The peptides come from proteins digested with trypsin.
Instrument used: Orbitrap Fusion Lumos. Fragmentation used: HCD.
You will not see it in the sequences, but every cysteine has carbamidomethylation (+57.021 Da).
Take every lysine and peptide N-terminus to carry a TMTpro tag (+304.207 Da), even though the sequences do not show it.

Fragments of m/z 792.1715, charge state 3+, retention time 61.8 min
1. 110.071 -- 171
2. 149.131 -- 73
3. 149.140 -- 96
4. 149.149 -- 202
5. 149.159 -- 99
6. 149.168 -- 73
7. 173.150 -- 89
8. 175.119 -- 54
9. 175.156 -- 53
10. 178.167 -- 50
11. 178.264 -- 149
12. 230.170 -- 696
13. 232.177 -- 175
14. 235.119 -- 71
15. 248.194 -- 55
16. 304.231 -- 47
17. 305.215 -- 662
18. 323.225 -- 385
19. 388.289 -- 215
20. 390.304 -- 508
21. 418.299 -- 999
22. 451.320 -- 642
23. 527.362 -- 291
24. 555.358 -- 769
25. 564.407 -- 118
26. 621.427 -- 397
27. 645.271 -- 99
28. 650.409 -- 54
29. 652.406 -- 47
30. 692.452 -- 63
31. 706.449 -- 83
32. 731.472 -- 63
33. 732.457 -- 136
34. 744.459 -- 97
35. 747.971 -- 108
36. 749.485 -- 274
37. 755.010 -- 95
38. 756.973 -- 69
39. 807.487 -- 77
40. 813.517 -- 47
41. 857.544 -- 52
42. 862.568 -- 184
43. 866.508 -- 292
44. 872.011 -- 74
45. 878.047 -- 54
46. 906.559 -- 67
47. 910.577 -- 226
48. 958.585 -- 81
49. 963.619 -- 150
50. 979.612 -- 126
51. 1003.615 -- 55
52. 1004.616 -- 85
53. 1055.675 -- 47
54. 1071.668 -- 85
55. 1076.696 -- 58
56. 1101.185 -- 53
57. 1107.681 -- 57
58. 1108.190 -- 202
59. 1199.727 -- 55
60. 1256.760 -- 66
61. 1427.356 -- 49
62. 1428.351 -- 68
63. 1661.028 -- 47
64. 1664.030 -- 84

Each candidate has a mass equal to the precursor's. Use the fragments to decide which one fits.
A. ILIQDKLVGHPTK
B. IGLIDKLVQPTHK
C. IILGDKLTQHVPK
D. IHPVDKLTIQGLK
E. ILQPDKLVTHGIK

D
The b and y ion matches total 2 for A, 2 for B, 2 for C, 16 for D and 7 for E.

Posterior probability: 0.99
Peak identities: 110.071 (imm(H)); 235.119 (int(HP)); 305.215 (intact tag); 390.304 (a1); 418.299 (b1); 451.320 (y1); 527.362 (a2); 555.358 (b2); 564.407 (y2); 621.427 (y3); 652.406 (b3); 706.449 (b7^2); 731.472 (y4-H2O); 732.457 (y4-NH3); 744.459 (int(PVDK)); 747.971 (b8-H2O^2); 749.485 (y4); 755.010 (y8^2); 756.973 (b8^2); 813.517 (b9^2); 857.544 (int(PVDKL)); 862.568 (y5); 866.508 (b5); 910.577 (y11^2); 958.585 (int(PVDKLT)); 963.619 (y6); 1076.696 (y7)